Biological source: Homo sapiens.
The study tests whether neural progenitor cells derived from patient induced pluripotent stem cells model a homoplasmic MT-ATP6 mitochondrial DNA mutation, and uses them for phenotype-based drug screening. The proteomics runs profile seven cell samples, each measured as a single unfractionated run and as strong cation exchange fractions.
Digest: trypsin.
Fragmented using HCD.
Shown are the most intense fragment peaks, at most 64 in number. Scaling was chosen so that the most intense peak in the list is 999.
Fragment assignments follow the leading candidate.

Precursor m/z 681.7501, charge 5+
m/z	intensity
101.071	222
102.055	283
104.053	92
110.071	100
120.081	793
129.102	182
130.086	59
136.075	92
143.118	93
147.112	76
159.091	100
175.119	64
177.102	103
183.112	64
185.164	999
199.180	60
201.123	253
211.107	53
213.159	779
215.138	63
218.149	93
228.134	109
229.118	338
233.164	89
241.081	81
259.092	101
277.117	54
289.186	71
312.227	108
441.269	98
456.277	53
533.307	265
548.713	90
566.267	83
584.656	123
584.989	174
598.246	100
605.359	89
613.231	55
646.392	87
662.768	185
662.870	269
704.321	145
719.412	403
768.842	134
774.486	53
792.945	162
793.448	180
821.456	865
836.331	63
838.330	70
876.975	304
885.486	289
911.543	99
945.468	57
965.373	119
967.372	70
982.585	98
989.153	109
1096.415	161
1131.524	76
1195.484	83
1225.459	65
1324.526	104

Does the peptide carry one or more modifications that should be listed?
Yes. Modification entry: carbamidomethylation on C9.

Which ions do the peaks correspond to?
101.071 [imm Q], 102.055 [imm E], 104.053 [imm M], 110.071 [imm H], 120.081 [imm F], 129.102 [y1-H2O], 130.086 [y1-NH3], 147.112 [y1], 185.164 [a2], 201.123 [y2-NH3], 211.107 [int. VE-H2O], 213.159 [b2], 218.149 [y2], 228.134 [int. VQ], 229.118 [int. VE], 241.081 [int. EE-H2O], 259.092 [int. EE], 277.117 [int. EF], 289.186 [y3], 312.227 [b3], 441.269 [b4], 456.277 [y8^2], 533.307 [y5], 566.267 [b10^2], 605.359 [y11^2], 646.392 [y6], 662.870 [y12^2], 704.321 [b12^2], 719.412 [y13^2], 768.842 [b13^2], 774.486 [y7], 792.945 [y14^2], 793.448 [y14^2 M+1], 821.456 [y15^2], 876.975 [y16-NH3^2], 885.486 [y16^2], 911.543 [y8], 982.585 [y9], 1131.524 [b10]

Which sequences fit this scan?
  LVVEMGGRC[+57.0215]EFEEVQGFLDQVAHKLPFAAK 0.99

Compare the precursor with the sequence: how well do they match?
A theoretical m/z of 681.7484 puts the error at +2.5 ppm.

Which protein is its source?
Large ribosomal subunit protein uL16m (MRPL16, Q9NX20), residues 159 to 188.

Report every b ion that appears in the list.
b2, b3, b4, b10, b12 and b13.